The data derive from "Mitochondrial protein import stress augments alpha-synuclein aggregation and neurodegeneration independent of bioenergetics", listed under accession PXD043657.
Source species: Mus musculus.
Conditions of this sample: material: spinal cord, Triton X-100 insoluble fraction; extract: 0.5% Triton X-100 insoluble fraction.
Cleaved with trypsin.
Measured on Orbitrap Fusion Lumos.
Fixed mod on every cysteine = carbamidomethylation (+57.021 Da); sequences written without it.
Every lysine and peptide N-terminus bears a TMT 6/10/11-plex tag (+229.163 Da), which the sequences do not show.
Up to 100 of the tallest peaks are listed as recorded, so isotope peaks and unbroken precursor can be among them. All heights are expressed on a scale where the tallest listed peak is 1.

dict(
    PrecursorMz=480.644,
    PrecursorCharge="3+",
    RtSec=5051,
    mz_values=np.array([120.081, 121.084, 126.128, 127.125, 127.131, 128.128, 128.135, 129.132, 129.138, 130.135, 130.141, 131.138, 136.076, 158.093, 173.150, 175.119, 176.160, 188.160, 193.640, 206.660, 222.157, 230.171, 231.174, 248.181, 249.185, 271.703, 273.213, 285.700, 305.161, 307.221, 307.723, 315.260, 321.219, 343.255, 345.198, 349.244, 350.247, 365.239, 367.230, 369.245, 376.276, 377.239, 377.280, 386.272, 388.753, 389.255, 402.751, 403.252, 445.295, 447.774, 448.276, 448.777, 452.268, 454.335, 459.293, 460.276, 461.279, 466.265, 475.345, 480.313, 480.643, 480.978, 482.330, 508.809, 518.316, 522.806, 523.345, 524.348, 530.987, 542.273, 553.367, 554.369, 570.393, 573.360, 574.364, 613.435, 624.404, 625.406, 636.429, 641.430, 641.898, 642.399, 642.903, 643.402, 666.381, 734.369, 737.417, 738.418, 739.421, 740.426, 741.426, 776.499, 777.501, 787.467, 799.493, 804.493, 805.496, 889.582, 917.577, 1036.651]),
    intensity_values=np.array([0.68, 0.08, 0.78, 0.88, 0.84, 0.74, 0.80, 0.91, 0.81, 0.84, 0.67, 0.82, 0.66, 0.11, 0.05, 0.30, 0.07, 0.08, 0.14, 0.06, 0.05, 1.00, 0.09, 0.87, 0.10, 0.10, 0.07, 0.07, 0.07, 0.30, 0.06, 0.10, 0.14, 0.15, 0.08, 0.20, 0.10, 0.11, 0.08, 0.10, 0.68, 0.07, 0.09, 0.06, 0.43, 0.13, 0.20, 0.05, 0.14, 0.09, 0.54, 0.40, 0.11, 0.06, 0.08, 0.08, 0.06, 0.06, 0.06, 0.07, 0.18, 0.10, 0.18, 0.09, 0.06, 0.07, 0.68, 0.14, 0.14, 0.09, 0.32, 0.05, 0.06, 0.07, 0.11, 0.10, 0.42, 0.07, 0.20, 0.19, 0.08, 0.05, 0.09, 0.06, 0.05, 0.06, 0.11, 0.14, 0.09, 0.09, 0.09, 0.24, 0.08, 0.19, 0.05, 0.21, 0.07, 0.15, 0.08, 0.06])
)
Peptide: RIAAYLFK, probability 99%
Mods: only the fixed ones
Elemental formula: C64[13C]8H116N14[15N]2O14
Calculated mass: 1438.9066 Da
Matched intensity: 69%
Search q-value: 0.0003
Measured neutral mass: 1438.910 Da
Residues whose order the peaks leave open: I2-A3
Peak identities: Imm-F 120.081, Imm-F isotope 121.084, reporter ion 126.128, reporter ion 127.125, reporter ion 127.131, reporter ion 128.128, reporter ion 128.135, reporter ion 129.132, reporter ion 129.138, reporter ion 130.135, reporter ion 130.141, reporter ion 131.138, Imm-Y 136.076, b1 2+ 193.640, intact tag 230.171, intact tag isotope 231.174, b3 2+ 285.700, b4 2+ 321.219, y1 376.276, y1 isotope 377.280, b1 386.272, b5 2+ 402.751, b5 2+ isotope 403.252, b6 2+ 459.293, p 3+ 480.643, p 3+ isotope 480.978, b2-NH3 482.330, y2 523.345, y2 isotope 524.348, b3-NH3 553.367, b3-NH3 isotope 554.369, b3 570.393, a4 613.435, b4-NH3 624.404, b4-NH3 isotope 625.406, y3 636.429, b4 641.430, a5 776.499, a5 isotope 777.501, b5-NH3 787.467, y4 799.493, b5 804.493, b5 isotope 805.496, a6 889.582, b6 917.577